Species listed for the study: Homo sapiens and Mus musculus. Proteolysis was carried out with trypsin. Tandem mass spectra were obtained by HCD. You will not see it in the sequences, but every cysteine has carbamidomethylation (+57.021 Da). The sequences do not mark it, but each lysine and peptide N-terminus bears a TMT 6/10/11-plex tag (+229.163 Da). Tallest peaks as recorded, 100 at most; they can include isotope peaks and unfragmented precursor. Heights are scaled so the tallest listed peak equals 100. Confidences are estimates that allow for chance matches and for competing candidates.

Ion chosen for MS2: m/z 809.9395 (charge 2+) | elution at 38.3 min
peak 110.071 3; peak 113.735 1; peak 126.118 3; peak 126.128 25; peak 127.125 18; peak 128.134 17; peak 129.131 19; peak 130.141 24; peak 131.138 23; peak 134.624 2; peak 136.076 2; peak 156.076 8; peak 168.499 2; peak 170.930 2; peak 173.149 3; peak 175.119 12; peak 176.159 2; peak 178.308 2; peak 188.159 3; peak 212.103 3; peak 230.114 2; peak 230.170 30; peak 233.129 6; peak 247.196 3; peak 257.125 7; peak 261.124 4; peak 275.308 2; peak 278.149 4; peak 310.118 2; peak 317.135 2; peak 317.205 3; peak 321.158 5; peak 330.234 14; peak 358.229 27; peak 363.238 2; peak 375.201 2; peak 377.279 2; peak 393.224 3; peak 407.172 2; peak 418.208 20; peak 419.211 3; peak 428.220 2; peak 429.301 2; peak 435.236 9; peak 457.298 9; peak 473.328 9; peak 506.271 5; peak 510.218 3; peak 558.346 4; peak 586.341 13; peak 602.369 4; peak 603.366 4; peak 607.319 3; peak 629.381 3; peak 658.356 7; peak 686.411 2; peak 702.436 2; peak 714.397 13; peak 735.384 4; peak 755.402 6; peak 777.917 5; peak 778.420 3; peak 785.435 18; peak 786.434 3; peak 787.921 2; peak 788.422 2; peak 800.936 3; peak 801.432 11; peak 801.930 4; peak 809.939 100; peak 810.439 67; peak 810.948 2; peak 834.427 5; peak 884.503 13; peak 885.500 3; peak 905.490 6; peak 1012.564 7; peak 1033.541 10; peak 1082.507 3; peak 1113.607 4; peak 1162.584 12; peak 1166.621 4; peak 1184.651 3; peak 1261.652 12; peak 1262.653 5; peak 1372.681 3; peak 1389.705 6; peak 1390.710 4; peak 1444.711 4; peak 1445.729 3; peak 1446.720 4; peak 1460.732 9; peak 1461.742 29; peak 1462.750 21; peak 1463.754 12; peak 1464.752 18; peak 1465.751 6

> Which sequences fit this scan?
- QVEQAVQTAPYR: 99%

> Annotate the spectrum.
126.12,reporter ion
126.13,reporter ion
127.13,reporter ion
128.13,reporter ion
129.13,reporter ion
130.14,reporter ion
131.14,reporter ion
136.08,Imm-Y
175.12,y1
212.10,internal QT-H2O
230.11,internal QT
230.17,whole tag
233.13,internal PY-CO
261.12,internal PY
321.16,y2-NH3
330.23,a1
358.23,b1
418.21,y3-NH3
419.21,y3-NH3 iso1
429.30,a2
435.24,y3
457.30,b2
506.27,y4
558.35,a3
586.34,b3
607.32,y5
714.40,b4
735.38,y6
785.44,b5
786.43,b5 iso1
800.94,prec-H2O^2+
801.43,prec-NH3^2+
801.93,prec-NH3^2+ iso1
809.94,prec^2+
810.44,prec^2+ iso1
810.95,prec^2+ iso2
884.50,b6
885.50,b6 iso1
905.49,y8
1012.56,b7
1033.54,y9
1113.61,b8
1162.58,y10
1184.65,b9
1261.65,y11
1262.65,y11 iso1

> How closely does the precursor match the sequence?
The mass error is -2.0 ppm, as the calculated m/z is 809.9412.

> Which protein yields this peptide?
Protein bassoon (BSN, Q9UPA5, Homo sapiens), residues 1776 to 1787 (not unique: other genes encoding it, 1).